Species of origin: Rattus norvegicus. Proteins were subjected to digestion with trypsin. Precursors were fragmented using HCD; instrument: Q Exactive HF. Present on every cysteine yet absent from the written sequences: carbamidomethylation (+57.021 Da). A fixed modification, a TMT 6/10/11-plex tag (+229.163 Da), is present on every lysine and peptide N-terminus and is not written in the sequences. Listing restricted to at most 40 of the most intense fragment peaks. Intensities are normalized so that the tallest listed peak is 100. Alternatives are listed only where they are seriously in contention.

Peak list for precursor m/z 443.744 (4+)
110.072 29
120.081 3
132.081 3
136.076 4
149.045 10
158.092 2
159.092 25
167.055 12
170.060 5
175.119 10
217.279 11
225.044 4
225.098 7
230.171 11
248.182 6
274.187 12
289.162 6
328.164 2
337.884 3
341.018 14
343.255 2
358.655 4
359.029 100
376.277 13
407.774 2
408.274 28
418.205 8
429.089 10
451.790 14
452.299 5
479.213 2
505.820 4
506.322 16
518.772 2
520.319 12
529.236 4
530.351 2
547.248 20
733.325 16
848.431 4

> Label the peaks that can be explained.
110.072 [H immonium]; 408.274 [b3 2+]; 159.092 [W immonium]; 547.248 [y4]; 733.325 [y5]; 451.790 [b4 2+]; 520.319 [b5 2+]; 230.171 [whole tag]; 175.119 [y1]; 418.205 [y3]; 225.098 [internal SH]; 289.162 [y2]; 358.655 [y5-NH3 2+]; 529.236 [y4-H2O]; 479.213 [y7 2+]; 343.255 [b1]; 158.092 [y1-NH3]

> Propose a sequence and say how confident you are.
1. LKDSHWEENR - 0.99